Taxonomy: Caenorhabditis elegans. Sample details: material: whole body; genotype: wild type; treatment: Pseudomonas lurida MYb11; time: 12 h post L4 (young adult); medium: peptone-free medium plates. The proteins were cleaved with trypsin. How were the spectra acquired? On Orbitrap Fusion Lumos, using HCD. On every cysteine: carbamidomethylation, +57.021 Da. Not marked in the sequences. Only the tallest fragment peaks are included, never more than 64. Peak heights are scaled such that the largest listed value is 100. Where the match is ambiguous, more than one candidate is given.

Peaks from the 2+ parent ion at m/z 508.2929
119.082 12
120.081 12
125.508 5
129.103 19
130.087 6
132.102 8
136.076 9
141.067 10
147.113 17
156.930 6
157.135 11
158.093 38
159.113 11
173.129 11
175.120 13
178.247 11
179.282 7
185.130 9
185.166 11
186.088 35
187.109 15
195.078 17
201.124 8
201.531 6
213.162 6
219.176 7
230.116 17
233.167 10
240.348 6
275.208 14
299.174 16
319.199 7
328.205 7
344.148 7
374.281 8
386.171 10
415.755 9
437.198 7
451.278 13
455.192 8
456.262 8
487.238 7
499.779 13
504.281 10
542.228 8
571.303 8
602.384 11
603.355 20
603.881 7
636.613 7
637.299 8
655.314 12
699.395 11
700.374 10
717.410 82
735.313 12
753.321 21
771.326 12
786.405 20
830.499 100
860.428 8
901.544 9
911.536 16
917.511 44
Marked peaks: 147.113 -> y1+ | 275.208 -> y2+ | 374.281 -> y3+ | 602.384 -> y5+ | 717.410 -> y6+ | 830.499 -> y7+ | 415.755 -> y7++ | 901.544 -> y8+ | 451.278 -> y8++ | 186.088 -> b2+ | 299.174 -> b3+ | 129.103 -> y1-H2O+ | 130.087 -> y1-NH3+ | 699.395 -> y6-H2O+ | 700.374 -> y6-NH3+ | 158.093 -> a2+ | 499.779 -> prec-NH3++ | 157.135 -> internal-AL-CO | 185.130 -> internal-AL | 344.148 -> internal-DEV
Call: NALDEVVKK
Probability correct: 0.99
Runners-up: none
Modified residues: none
Chemical formula: C44H78N12O15
Mass error: +0.3 ppm
Explained intensity: 48%
Backbone bonds with an ion: 7 of 8
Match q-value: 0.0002
Source protein: Signal peptidase complex subunit 2 (spcs-2, Q9XWW1)
Residues: 19-27
Protein's organism: Caenorhabditis elegans
Residues the ladder does not order: E5-V6